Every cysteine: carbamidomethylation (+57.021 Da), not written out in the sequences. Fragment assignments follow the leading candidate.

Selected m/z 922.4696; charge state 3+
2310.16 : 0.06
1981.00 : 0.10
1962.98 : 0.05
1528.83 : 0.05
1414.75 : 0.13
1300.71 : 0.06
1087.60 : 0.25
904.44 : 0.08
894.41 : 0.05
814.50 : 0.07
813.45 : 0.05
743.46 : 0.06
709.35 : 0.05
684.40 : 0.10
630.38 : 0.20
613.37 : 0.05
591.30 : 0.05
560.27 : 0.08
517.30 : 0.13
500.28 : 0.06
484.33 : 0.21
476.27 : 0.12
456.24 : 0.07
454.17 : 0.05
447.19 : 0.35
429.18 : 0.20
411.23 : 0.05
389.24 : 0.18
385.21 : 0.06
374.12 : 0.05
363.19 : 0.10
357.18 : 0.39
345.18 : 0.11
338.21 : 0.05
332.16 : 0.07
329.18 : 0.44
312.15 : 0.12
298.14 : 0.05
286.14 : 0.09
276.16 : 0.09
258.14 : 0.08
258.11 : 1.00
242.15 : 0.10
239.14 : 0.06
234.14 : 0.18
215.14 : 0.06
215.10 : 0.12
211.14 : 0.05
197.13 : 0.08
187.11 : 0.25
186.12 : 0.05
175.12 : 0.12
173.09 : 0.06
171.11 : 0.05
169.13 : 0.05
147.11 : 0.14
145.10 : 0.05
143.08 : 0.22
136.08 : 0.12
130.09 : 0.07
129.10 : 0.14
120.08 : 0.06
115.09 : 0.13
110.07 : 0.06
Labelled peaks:
147.11  y1+
276.16  y2+
389.24  y3+
517.30  y4+
630.38  y5+
743.46  y6+
814.50  y7+
1087.60  y10+
1300.71  y12+
1414.75  y13+
1981.00  y18+
2310.16  y21+
143.08  b2+
258.11  b3+
357.18  b4+
456.24  b5+
129.10  y1-H2O+
130.09  y1-NH3+
258.14  y2-H2O+
500.28  y4-NH3+
1962.98  y18-H2O+
115.09  a2+
329.18  a4+
187.11  internal-DV-CO
197.13  internal-TI-H2O
215.10  internal-DV
215.14  internal-TI
242.15  internal-LQ
286.14  internal-ADV
385.21  internal-ADVV
454.17  internal-SN[+0.9840]NH
110.07  immonium H
Best hit: AADVVDTISN[+0.9840]NHINNVGSEAILQLEK
Confidence: about even
Other possibilities: AADVVDTISNN[+0.9840]HINNVGSEAILQLEK, less likely; AADVVDTISNNHIN[+0.9840]NVGSEAILQLEK, less likely
The fragments leave the site open.
Measured neutral mass: 2764.387 Da

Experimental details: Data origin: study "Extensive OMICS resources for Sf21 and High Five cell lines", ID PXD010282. The study's record names Spodoptera frugiperda and Trichoplusia ni. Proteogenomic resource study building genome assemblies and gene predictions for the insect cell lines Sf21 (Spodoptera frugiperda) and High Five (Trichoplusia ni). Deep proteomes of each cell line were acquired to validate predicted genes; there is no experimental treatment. The digestion used trypsin. Fragment m/z values are singly charged equivalents where a charge could be assigned, and as recorded otherwise.